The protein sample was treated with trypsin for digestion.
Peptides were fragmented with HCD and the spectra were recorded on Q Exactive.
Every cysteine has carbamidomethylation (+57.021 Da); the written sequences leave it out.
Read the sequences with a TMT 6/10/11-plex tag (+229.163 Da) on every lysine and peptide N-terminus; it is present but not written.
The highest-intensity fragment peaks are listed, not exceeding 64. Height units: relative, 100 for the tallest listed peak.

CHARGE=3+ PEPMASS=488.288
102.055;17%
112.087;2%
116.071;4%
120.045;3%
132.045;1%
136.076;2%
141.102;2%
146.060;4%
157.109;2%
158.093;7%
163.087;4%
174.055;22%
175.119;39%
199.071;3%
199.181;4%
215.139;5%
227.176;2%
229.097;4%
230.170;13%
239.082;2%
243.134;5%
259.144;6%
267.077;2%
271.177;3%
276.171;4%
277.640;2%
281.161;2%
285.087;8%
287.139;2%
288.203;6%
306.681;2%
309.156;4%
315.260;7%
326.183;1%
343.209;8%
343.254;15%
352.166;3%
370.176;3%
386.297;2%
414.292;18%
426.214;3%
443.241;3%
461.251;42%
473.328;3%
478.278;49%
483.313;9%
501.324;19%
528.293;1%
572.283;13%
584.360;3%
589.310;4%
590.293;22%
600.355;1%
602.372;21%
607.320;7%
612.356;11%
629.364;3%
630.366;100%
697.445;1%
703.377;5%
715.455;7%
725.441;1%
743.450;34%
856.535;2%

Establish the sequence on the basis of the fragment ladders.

At charge 3+, a precursor m/z of 488.288 gives a neutral mass of 1461.842 Da.

The y ladder begins at 19.018 (water plus a proton) and is read from the C-terminus:
y1 175.119: +156.101 = R
y2 288.203: +113.084 = L/I
y3 478.278: +190.075 = W(+3.99)
y4 607.320: +129.042 = E
Delta mass, final y ion to intact peptide (MH+): 855.53 = a gap, left open

b ladder, read from the N-terminal end, beginning with a proton (1.007):
b1 343.254: +342.247 = L/I with the terminal +229.16
b2 414.292: +71.038 = A
b3 501.324: +87.032 = S
b4 630.366: +129.042 = E
b5 743.450: +113.084 = L/I
b6 856.535: +113.085 = L/I

Result: LASELLEW[Trp->Kynurenin]IR, 1461.839 Da (calculated). The steps do not tell L from I, so the letters chosen there are not shown by the ladders.

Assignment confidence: 0.90
Peak assignments: 175.119 (y1) | 288.203 (y2) | 478.278 (y3) | 607.320 (y4) | 343.254 (b1) | 414.292 (b2) | 501.324 (b3) | 630.366 (b4) | 743.450 (b5) | 856.535 (b6) | 157.109 (y1-H2O) | 158.093 (y1-NH3) | 271.177 (y2-NH3) | 461.251 (y3-NH3) | 589.310 (y4-H2O) | 590.293 (y4-NH3) | 703.377 (y5-NH3) | 483.313 (b3-H2O) | 612.356 (b4-H2O) | 725.441 (b5-H2O) | 315.260 (a1) | 386.297 (a2) | 473.328 (a3) | 602.372 (a4) | 715.455 (a5) | 199.181 (int. LL-CO) | 215.139 (int. EL-CO) | 227.176 (int. LL) | 243.134 (int. EL) | 102.055 (imm(E)) | 112.087 (imm(R-NH3)) | 230.170 (cleaved tag)